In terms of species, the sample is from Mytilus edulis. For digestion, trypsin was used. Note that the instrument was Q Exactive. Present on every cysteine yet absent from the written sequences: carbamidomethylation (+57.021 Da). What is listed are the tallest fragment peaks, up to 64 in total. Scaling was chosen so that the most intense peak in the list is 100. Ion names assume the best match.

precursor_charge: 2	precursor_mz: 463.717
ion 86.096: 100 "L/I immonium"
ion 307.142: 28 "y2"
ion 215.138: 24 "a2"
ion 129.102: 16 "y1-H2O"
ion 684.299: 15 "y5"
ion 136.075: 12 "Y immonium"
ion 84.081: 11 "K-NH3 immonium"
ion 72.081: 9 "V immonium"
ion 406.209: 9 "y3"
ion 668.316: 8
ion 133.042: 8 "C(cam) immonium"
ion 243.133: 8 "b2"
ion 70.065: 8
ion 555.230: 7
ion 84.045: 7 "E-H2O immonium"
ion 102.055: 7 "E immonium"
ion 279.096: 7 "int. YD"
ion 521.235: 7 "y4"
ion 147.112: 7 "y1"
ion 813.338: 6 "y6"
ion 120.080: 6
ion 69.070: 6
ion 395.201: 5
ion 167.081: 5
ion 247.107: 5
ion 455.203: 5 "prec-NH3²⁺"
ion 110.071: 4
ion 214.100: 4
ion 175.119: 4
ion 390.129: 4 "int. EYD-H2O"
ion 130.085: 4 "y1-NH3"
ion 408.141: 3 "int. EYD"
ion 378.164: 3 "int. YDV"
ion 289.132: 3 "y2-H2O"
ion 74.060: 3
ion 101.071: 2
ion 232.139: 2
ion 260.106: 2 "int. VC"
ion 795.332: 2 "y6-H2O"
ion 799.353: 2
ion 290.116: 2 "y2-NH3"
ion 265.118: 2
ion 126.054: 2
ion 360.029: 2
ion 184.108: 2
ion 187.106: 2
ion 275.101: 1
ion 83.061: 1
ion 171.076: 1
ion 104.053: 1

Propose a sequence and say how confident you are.
IEYDVCK (prob. 0.99)

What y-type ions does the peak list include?
y1, y2, y3, y4, y5 and y6.

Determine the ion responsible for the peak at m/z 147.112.
m/z 147.112 represents y1, namely the last residue (K), charge 1+.